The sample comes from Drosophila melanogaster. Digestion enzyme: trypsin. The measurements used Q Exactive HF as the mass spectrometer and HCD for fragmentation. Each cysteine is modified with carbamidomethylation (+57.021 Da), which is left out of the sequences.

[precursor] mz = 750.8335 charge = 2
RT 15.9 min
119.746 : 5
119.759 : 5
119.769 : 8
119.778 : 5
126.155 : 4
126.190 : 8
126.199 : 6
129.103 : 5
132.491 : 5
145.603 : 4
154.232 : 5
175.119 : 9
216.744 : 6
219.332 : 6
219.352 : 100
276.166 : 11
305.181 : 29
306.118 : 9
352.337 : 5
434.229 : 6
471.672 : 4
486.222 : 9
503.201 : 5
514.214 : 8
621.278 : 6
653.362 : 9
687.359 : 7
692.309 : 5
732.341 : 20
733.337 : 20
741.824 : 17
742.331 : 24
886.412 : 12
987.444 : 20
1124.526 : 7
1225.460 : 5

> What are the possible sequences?
[Gln->pyro-Glu]-QGHAHTHQSEETR
Estimated probability: 99%

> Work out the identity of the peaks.
175.119: y1, 276.166: y2, 621.278: y5, 886.412: y7, 987.444: y8, 306.118: b3, 514.214: b5, 486.222: a5, 741.824: p-H2O^2, 742.331: p-H2O^2+i

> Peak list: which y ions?
y1, y2, y5, y7 and y8.

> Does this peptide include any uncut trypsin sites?
Missed sites: 0.